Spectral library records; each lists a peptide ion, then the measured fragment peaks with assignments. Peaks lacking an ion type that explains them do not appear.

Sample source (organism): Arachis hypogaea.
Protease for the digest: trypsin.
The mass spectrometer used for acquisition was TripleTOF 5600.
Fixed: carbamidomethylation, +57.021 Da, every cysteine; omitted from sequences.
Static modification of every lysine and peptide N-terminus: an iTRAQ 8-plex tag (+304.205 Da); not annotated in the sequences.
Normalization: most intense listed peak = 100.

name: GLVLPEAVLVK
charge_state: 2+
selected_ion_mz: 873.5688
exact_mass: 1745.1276
Peak m/z	Height	ion
362.229	42	b1
447.330	32	a2
451.323	66	y1
546.398	24	a3
550.380	34	y2
574.395	71	b3
659.474	24	a4
687.466	100	b4
913.567	29	b6
984.613	44	b7
1059.676	59	y7
1083.662	50	b8
1172.752	22	y8
1271.812	20	y9
ID confidence: secure

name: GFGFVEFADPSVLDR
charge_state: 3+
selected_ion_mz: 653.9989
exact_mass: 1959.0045
Peak m/z	Height	ion
175.121	19	y1
185.092	5	int. PS
201.125	4	int. VE-CO
229.117	6	int. VE
362.232	12	b1
403.234	6	y3
481.315	6	a2
566.328	17	b3
589.330	6	y5
686.381	100	y6
713.401	26	b4
801.417	13	y7
812.450	8	b5
872.446	12	y8
941.493	36	b6
1019.524	9	y9
1148.574	4	y10
ID confidence: secure

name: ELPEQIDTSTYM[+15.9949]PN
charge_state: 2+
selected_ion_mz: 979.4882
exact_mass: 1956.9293
Peak m/z	Height	ion
133.062	7	y1
136.075	14	Y immonium
230.114	100	y2
305.212	6	cleaved tag
313.150	9	y3-CH4SO
355.160	4	int. PEQ
377.148	22	y3
434.252	31	b1
519.347	4	a2
547.341	44	b2
901.488	22	b5
1014.563	24	b6
1129.599	16	b7
1230.659	6	b8
1299.691	4	b9-H2O
1317.695	9	b9
1400.739	8	b10-H2O
1563.780	9	b11-H2O
ID confidence: secure

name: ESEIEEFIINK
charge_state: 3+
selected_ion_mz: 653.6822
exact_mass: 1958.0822
Peak m/z	Height	ion
434.253	97	b1
451.324	100	y1
548.349	42	y2-NH3
565.351	71	y2
622.351	27	a3
650.341	47	b3
678.446	62	y3
763.426	33	b4
892.469	64	b5
1021.485	43	b6
1168.577	78	b7
ID confidence: secure